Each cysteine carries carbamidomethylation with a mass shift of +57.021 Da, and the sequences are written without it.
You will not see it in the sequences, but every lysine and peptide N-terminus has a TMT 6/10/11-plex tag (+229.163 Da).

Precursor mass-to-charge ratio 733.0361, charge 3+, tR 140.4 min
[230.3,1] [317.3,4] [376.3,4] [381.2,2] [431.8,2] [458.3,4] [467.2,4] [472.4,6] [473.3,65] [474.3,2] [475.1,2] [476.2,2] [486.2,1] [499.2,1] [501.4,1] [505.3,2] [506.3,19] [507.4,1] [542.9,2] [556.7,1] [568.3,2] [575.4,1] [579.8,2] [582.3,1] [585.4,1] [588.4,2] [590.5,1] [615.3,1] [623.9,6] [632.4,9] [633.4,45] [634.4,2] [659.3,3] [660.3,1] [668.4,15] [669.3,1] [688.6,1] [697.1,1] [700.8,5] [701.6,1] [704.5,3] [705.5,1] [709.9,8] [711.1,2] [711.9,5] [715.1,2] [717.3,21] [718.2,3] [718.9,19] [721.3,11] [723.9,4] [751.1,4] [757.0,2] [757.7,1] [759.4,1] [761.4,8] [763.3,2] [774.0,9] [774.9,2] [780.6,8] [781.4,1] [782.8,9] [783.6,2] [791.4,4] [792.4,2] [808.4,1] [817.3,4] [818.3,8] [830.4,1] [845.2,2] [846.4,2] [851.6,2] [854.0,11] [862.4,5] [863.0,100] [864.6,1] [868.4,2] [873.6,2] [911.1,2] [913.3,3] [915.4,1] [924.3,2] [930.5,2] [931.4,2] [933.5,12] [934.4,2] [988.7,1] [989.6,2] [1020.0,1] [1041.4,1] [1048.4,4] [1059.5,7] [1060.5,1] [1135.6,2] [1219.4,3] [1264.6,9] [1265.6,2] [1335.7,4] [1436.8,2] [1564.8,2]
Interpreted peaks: y1+ at 376.3 | y2+ at 473.3 | y3+ at 633.4 | y3++ at 317.3 | y4+ at 761.4 | y5+ at 862.4 | y5++ at 431.8 | b2+ at 506.3 | b4+ at 763.3 | b7+ at 1048.4 | b8++ at 568.3 | b10+ at 1335.7 | b10++ at 668.4 | b11+ at 1436.8 | b11++ at 718.9 | b12++ at 782.8 | b13++ at 863.0 | b11-H2O++ at 709.9 | b12-H2O++ at 774.0 | b13-H2O++ at 854.0 | y6+ or b6+ at 933.5 | y9+ or b9+ at 1264.6 | y2+ iso1 at 474.3 | b2+ iso1 at 507.4 | y3+ iso1 at 634.4
Possible sequences:
1. YIPCGIDSEATQCPK	high, 99%
Modifications: only the fixed ones | Precursor mass error: -4.4 ppm | Explained intensity: 63% | Bond coverage: 9 of 14 | Precursor neutral mass: 2196.086 Da

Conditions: Sampled organism(s): Rattus norvegicus. The sample: strain: Han Wistar (RjHan:WI); time: 12 weeks on diet; diet: CDAA and CSAA animals mixed in one TMT plex. Enzyme: trypsin. Which instrument and fragmentation? Orbitrap Fusion Lumos and CID. Expect fragment mass errors of up to 0.5 m/z.